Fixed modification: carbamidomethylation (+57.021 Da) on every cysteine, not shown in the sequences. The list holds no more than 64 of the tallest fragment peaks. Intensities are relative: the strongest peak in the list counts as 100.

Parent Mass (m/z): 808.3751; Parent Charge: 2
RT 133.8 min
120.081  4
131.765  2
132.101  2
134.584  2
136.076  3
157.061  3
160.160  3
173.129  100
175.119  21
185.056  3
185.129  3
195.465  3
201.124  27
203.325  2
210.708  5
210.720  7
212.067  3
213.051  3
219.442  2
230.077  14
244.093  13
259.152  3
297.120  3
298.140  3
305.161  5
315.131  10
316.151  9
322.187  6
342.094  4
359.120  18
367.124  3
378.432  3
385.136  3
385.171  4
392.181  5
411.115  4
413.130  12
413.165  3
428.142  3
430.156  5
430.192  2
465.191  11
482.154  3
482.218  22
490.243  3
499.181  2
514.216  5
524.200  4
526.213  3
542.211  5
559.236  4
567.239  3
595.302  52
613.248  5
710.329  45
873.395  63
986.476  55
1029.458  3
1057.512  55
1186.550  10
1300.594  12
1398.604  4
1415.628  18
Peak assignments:
imm(F): 120.081
imm(Y): 136.076
a2+: 173.129
y1+: 175.119
int AL: 185.129
b2+: 201.124
int DN: 230.077
int NE: 244.093
int NEA-H2O: 297.120
b3-H2O+: 298.140
y2-NH3+: 305.161
int NEA: 315.131
b3+: 316.151
y2+: 322.187
int DNE: 359.120
int LYD: 392.181
b4-NH3+: 413.165
int DNEA: 430.156
b4+: 430.192
y3-NH3+: 465.191
y3+: 482.218
b5-NH3+: 542.211
b5+: 559.236
y4+: 595.302
b6-NH3+: 613.248
y5+: 710.329
y6+: 873.395
y7+: 986.476
y8+: 1057.512
y9+: 1186.550
y10+: 1300.594
y11-NH3+: 1398.604
y11+: 1415.628
Peptide call: SIDNEALYDICFR
Confidence in the match: confident
Not ruled out: none
Modifications: only the fixed ones
Error: +0.5 ppm
Matched intensity: 85%
Bond coverage: 11 of 12
Protein match: Tubulin beta-2A chain (TUBB2A, Q13885)
Neutral mass: 1614.736 Da

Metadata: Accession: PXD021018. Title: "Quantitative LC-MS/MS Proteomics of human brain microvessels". Source species: Homo sapiens. For digestion, trypsin was used. The instrument in this experiment was Q Exactive HF; ions were fragmented by HCD.